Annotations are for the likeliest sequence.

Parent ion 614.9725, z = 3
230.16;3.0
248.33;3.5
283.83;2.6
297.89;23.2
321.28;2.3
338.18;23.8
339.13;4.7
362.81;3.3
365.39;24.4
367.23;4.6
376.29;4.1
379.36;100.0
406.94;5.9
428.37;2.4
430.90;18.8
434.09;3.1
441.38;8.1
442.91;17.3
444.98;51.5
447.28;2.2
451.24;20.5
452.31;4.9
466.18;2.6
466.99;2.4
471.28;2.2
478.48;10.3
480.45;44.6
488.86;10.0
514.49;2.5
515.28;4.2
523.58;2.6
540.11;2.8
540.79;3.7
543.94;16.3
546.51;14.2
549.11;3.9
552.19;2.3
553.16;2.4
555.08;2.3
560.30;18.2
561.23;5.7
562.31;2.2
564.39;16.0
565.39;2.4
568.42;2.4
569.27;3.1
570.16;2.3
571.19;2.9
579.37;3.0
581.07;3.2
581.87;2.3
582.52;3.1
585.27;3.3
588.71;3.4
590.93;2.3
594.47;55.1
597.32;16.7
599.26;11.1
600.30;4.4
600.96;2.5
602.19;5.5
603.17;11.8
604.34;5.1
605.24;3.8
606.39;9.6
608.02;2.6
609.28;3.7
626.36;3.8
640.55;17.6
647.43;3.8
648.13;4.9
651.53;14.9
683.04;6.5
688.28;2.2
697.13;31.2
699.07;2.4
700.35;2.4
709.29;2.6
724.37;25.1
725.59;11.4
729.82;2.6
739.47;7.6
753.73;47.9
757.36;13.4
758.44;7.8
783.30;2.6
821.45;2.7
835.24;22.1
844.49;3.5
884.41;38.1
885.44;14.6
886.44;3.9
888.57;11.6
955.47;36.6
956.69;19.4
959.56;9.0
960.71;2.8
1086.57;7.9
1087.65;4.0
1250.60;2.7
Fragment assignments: y2 +YR 338.18 | y3 +L 451.24 | y4 +L 564.39 | y5 +C[Carbamidomethyl] 724.37 | y6 +C[Carbamidomethyl] 884.41 | y6^2 442.91 | y7 +A 955.47 | y7^2 478.48 | y8 +M 1086.57 | y8^2 543.94 | b1 +[TMT6plex]-H 367.23 | b3 +GK[Acetyl] 594.47 | b3^2 297.89 | b4 +Y 757.36 | b4^2 379.36 | b5 +M 888.57 | b5^2 444.98 | b6 +A 959.56 | b6^2 480.45 | b7^2 +C[Carbamidomethyl] 560.30 | b8^2 +C[Carbamidomethyl] 640.55 | b9^2 +L 697.13 | b10^2 +L 753.73 | b11^2 +Y 835.24 | y3 isotope 452.31 | y4 isotope 565.39 | b4 isotope 758.44 | y6 isotope 885.44 | b6 isotope 960.71 | y8 isotope 1087.65
Best hit: [TMT6plex]-HGK[Acetyl]YMAC[Carbamidomethyl]C[Carbamidomethyl]LLYR
Conf.: secure
Formula: C78[13C]4H128N21[15N]O20S3
Calculated monoisotopic mass: 1841.8942 Da
Error: +0.8 ppm
Intensity explained: 66%
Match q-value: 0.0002
Measured neutral mass: 1841.896 Da
Order not shown by the fragments: G2-K3

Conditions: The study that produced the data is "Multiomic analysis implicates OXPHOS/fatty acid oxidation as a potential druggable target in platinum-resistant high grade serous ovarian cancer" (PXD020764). Sample organism: Homo sapiens. The sample: material: cells; health: high grade serous ovarian cancer; extract: acetyl-lysine peptide enrichment (acetylome); multiplexed conditions: cell line pairs (platinum-sensitive and resistant), carboplatin 8 h, 24 h or vehicle, plus bridge channel. The peptides come from proteins digested with trypsin. The fragmentation method was CID, and the measurements were made on Orbitrap Fusion. Fragment masses are of low resolution, good to about 0.5 m/z.